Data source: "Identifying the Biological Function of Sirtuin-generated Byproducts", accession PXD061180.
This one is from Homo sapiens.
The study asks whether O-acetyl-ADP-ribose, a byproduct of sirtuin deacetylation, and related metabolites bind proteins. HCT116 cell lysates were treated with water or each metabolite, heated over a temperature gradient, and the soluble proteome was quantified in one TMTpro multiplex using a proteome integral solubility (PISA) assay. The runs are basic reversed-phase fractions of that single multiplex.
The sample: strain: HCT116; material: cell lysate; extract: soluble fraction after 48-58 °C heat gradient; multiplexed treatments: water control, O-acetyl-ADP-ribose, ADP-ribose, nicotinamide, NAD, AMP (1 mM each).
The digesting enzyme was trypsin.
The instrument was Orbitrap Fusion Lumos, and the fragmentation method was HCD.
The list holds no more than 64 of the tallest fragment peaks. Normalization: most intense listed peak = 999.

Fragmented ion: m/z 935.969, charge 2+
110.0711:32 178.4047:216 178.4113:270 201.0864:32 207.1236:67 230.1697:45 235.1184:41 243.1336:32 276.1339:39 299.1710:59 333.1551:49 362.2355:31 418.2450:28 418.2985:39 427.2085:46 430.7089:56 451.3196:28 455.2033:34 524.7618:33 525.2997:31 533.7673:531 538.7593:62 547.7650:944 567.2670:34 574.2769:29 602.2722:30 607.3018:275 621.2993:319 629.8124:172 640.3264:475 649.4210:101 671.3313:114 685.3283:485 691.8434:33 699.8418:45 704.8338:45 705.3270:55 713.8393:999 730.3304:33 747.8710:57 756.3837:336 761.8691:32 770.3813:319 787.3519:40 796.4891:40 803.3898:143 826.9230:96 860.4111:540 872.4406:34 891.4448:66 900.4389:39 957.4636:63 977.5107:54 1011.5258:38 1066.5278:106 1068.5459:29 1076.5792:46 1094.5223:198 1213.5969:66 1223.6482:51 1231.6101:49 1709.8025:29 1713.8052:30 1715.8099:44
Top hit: (tmtpro)-GYDYGPHFQGILEA (confidence 99%)
PTMs: a TMTpro tag on the N-terminus
Molecular formula: C81[13C]7H124N18[15N]2O25
Matched intensity: 69%
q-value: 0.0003
Protein's organism: Homo sapiens
Peptide ends: one end was not made by the enzyme
Order not fixed by the main ion series: none
Identified fragments:
1011.5258: y(9)
1068.5459: y(10)
1231.6101: y(11)
362.2355: b(1)
525.2997: b(2)
640.3264: b(3)
803.3898: b(4)
860.4111: b(5)
957.4636: b(6)
1094.5223: b(7)
547.7650: b(7)²⁺
621.2993: b(8)²⁺
685.3283: b(9)²⁺
713.8393: b(10)²⁺
770.3813: b(11)²⁺
826.9230: b(12)²⁺
891.4448: b(13)²⁺
201.0864: y(2)-H2O
1213.5969: y(11)-H2O
607.3018: y(11)-H2O²⁺
538.7593: b(7)-H2O²⁺
704.8338: b(10)-H2O²⁺
705.3270: b(10)-NH3²⁺
761.8691: b(11)-NH3²⁺
1066.5278: a(7)
207.1236: int PH-CO
235.1184: int PH
243.1336: int LE
276.1339: int FQ
299.1710: int QGI
333.1551: int FQG
455.2033: int YGPH
567.2670: int PHFQG
110.0711: Imm-H